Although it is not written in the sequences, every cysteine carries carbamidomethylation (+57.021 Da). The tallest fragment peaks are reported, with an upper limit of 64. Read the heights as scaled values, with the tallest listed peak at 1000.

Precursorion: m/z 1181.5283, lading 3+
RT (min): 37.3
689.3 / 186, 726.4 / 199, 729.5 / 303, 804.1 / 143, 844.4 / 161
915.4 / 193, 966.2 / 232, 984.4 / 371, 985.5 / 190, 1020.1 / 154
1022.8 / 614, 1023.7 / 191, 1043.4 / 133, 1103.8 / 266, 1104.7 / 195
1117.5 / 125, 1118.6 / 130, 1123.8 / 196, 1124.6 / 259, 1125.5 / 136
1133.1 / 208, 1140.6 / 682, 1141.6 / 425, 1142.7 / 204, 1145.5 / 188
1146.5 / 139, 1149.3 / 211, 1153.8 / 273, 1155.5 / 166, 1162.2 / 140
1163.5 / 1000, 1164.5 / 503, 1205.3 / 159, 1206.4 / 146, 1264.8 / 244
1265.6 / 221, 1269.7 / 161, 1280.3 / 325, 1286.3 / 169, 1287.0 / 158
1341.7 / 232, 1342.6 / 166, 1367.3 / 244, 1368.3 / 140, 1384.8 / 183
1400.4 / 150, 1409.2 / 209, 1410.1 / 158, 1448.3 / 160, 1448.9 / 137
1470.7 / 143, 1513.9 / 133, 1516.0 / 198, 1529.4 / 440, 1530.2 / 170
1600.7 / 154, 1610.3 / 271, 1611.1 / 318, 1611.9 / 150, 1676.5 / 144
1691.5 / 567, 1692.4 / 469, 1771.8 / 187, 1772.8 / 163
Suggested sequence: RVEEPDEEPMEEETAMQQDEPQADVAQAGKR
Confidence: 90%
Lower-ranked matches: none
Mods: none | Precursor mass error: +1.6 ppm | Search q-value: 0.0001 | Organism: Chlamydomonas reinhardtii | Residues whose order the peaks leave open: R1-D6, P9-E11, E13-Q18, P21-Q22, V25-R31
Peak annotations:
mz,ion
729.5,y7
844.4,y8
915.4,y9
1140.6,y11
1269.7,y12
1384.8,y13
1280.3,y23(2+)
1409.2,y25(2+)
726.4,b6
984.4,b8
1341.7,b11
1470.7,b12
1448.3,b25-18(2+)
1771.8,y16 or b15
985.5,b8 13C
1141.6,y11 13C
1342.6,b11 13C

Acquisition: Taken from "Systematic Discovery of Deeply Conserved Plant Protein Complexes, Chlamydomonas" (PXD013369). Taxonomy: Chlamydomonas reinhardtii. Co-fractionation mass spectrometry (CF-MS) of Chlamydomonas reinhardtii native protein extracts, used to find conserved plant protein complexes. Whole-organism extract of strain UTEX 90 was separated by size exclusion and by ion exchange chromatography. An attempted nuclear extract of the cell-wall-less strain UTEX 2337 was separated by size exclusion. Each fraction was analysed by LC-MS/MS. Recorded for this sample: run type: fraction series; material: whole cells; fraction: 50. Peptides were produced with trypsin as the protease. Fragmentation | CID. MS2 resolution: low (0.5 m/z tolerance).